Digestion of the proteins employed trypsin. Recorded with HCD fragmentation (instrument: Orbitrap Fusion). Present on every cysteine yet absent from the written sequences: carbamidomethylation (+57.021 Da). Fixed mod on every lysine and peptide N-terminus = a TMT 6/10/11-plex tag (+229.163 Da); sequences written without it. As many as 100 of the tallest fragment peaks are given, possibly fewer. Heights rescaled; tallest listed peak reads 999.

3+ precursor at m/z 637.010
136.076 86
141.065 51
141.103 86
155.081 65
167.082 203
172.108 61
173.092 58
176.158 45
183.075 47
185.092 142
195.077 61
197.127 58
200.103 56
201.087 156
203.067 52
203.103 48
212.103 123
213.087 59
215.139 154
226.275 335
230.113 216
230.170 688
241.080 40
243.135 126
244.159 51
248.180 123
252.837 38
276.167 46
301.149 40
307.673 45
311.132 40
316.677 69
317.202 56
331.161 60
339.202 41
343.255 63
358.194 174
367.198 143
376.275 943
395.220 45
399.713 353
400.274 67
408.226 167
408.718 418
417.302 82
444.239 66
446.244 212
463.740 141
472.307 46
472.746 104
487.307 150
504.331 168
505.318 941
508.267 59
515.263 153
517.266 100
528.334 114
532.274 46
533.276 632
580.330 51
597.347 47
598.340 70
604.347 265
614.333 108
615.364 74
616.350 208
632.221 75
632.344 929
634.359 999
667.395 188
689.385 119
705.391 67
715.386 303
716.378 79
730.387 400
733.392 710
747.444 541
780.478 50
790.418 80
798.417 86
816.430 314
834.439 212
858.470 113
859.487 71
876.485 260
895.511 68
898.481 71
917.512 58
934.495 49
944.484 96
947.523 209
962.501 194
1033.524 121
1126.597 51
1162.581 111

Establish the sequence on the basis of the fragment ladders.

Taking the precursor at m/z 637.010 with its charge of 3+, we get a neutral mass of 1908.008 Da.

y series read C-terminus first; origin at water plus a proton (19.018):
y1 376.275: +357.257 = K(+229.16)
y2 505.318: +129.043 = E
y3 634.359: +129.041 = E
y4 747.444: +113.085 = L/I
y5 876.485: +129.041 = E
y6 947.523: +71.038 = A
What is left from the last y ion to MH+: 961.49 = an unread stretch

b ladder from the N-terminus, baseline proton = 1.007:
b1 317.202: +316.195 = S with the terminal +229.16
b2 446.244: +129.042 = E
b3 533.276: +87.032 = S
b4 632.344: +99.068 = V
b5 733.392: +101.048 = T
b6 834.439: +101.047 = T
b7 962.501: +128.062 = Q
b9 1162.581: +200.080 = possibly A + E (order not shown)

For the matched peptide, SESVTTQAELEEK, the calculated mass is 1908.009 Da. The steps do not tell L from I, so the letters chosen there are not shown by the ladders.

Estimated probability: 99%
Labelled peaks: y3 = 634.359, y1 = 376.275, y2 = 505.318, b4 = 632.344, b5 = 733.392, tag ion = 230.170, b3 = 533.276, y4 = 747.444, b6-18 = 816.430, b5-18 = 715.386, a4 = 604.347, y5 = 876.485, internal TQ = 230.113, b6 = 834.439, b2 = 446.244, y6 = 947.523, y3-18 = 616.350, b7 = 962.501, internal AE = 201.087, internal EL-28 = 215.139, b3-18 = 515.263, y2-18 = 487.307, internal TT-18 = 185.092, internal EL = 243.135, internal TQ-18 = 212.103, y5-18 = 858.470, b9 = 1162.581, b4-18 = 614.333, b7-18 = 944.484, internal QA-28 = 172.108, internal TTQ = 331.161, internal AE-28 = 173.092, b1 = 317.202, internal QA = 200.103, y2-18^2 = 244.159, internal TT = 203.103, internal AE-18 = 183.075, internal TQA = 301.149